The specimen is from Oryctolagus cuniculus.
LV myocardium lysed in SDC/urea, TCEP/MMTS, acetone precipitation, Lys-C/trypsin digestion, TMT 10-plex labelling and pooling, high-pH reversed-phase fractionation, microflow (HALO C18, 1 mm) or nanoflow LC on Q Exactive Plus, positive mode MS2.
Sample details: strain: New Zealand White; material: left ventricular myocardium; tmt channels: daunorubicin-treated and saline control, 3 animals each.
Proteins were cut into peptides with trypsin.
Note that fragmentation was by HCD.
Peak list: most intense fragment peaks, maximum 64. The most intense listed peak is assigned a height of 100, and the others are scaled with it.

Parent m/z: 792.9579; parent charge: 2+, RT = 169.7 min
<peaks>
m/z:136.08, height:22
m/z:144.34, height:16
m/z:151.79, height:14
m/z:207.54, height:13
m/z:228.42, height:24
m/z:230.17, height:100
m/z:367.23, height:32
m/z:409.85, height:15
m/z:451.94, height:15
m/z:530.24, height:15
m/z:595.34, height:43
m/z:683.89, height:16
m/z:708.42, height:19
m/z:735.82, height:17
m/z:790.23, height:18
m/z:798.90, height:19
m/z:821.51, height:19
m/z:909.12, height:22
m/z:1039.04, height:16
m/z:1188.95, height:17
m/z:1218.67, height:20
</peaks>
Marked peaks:
b1+	367.23
b3+	595.34
b4+	708.42
b5+	821.51
Y immonium	136.08
cleaved tag	230.17
Suggested sequence: (tmt)-HLDIIYAINQR (high, 90%)
PTMs: a TMT 6/10/11-plex tag on the N-terminus
Formula: C69[13C]4H118N19[15N]O19
Monoisotopic mass: 1583.8987 Da
Precursor error: +1.6 ppm
Matched intensity: 48%
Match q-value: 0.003
Source protein: Alpha-1,4 glucan phosphorylase (PYGB, G1SIB9)
Position in protein: 388-398
Protein's organism: Oryctolagus cuniculus
Precursor neutral mass: 1583.901 Da